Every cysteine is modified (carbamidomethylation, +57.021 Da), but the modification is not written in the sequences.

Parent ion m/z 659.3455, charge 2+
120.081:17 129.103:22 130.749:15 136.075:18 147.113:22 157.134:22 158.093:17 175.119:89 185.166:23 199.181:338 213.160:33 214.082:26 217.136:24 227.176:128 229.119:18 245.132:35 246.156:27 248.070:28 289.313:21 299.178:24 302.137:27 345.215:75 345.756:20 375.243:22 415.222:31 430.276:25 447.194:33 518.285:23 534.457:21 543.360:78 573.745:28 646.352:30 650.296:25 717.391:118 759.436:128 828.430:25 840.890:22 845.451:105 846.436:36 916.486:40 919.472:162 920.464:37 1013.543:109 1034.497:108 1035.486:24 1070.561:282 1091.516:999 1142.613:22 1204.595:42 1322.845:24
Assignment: LLGDCTDLALAR
Confidence in the match: firm
Modifications: only the fixed ones
Chemical formula: C55H96N16O19S
Calculated monoisotopic mass: 1316.6758 Da
Matched intensity: 59%
Protein's organism: Trichoplusia ni
Observed mass: 1316.676 Da
Order not shown by the fragments: T6-D7, A9-L10
Assignments: 1091.516 [y10], 199.181 [a2], 919.472 [y8], 227.176 [b2], 759.436 [y7], 1034.497 [y9], 175.119 [y1], 543.360 [y5], 1204.595 [y11], 246.156 [y2], 430.276 [y4], 229.119 [DL internal], 158.093 [y1-NH3]

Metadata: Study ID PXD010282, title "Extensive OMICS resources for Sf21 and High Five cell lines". The study's record names Spodoptera frugiperda and Trichoplusia ni. Conditions of this sample: strain: High Five; material: cells; extract: tryptic peptides, high pH reversed-phase prefractionated; method: MaxQuant Andromeda peak list, HCD FTMS. Digestion: trypsin. Note that fragments of known charge are reported as if singly charged.